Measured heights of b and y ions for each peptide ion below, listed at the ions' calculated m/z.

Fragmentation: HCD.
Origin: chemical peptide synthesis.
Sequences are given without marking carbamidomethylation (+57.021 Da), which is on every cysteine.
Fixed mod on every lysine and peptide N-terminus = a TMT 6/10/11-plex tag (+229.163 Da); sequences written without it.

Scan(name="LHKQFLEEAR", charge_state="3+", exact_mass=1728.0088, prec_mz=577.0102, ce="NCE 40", masses=np.array([175.119,240.660,246.156,343.254,375.199,419.289,480.313,483.318,504.241,556.853,613.395,617.325,625.359,677.916,693.888,742.437,764.394,777.956,892.452,1249.710]), heights=np.array([799,20,999,390,210,260,180,330,90,370,190,150,150,290,290,250,170,130,220,60]), assignment=["y1","b2++","y2","b1","y3","b3++","b2","b4++","y4","b5++","b6++","y5","y8++","b7++","y9++","b8++","y6","b9++","y7","y8"])

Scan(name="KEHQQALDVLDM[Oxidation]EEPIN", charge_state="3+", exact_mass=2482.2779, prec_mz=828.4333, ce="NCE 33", masses=np.array([133.061,246.145,343.198,358.739,427.268,472.240,491.298,555.327,587.428,590.846,647.388,704.901,716.471,754.435,810.977,853.530,868.491,942.008,981.588,1006.530,1071.051,1109.647,1180.684,1293.768,1408.795,1507.863]), heights=np.array([90,150,749,10,40,20,80,190,50,230,210,999,50,519,220,50,410,60,30,50,70,20,20,10,30,10]), assignment=["y1","y2","y3","b2++","b3++","y4","b4++","b5++","b1","b6++","b7++","b8++","b2","b9++","b10++","b3","b11++","b12++","b4","b13++","b14++","b5","b6","b7","b8","b9"])

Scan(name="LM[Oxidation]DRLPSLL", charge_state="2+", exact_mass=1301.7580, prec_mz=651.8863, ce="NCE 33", masses=np.array([132.102,245.186,332.218,343.254,381.212,429.271,437.755,490.290,529.797,586.339,605.317,698.456,813.483,960.518]), heights=np.array([130,350,50,609,440,569,220,100,420,649,500,999,150,140]), assignment=["y1","y2","y3","b1","b4++","y4","b5++","b2","b7++","b8++","b3","y6","y7","y8"])

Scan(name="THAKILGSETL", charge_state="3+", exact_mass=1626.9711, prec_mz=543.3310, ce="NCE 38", masses=np.array([132.102,233.150,234.642,270.161,331.218,448.790,468.277,505.332,539.314,561.874,590.384,633.900,698.422,748.945]), heights=np.array([430,490,130,100,120,999,170,809,60,769,619,569,939,120]), assignment=["y1","y2","b2++","b3++","b1","b4++","b2","b5++","b3","b6++","b7++","b8++","b9++","b10++"])

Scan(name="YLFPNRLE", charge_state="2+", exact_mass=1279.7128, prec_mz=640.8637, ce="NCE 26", masses=np.array([261.145,393.234,417.246,506.318,510.795,567.337,628.341,653.386,775.410,864.482,888.494]), heights=np.array([80,370,70,380,909,420,390,999,350,100,480]), assignment=["y2","b1","y3","b2","b6++","b7++","y5","b3","y6","b5","y7"])

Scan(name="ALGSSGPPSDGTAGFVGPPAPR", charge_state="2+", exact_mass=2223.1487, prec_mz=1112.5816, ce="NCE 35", masses=np.array([175.119,272.172,301.207,414.291,440.262,471.313,537.314,558.345,594.336,645.377,693.404,702.398,713.360,761.886,799.451,840.473,897.494,968.531,983.536,1069.579,1098.563,1126.600,1155.584,1241.627,1256.632,1327.669,1328.659,1384.691,1425.712,1522.765,1531.759,1579.786,1630.827,1666.818,1687.849,1753.850,1810.872,1923.956]), heights=np.array([30,100,470,290,30,200,150,240,180,250,70,350,20,120,40,40,110,70,40,30,280,999,30,80,40,30,90,50,200,270,70,220,70,150,50,60,180,90]), assignment=["y1","y2","b1","b2","y4","b3","y5","b4","y6","b5","y7","b6","y15++","y16++","b7","y8","y9","y10","b9","y11","b10","y12","b11","y13","b12","b13","y14","b14","y15","y16","b15","y17","b16","y18","b17","y19","y20","y21"])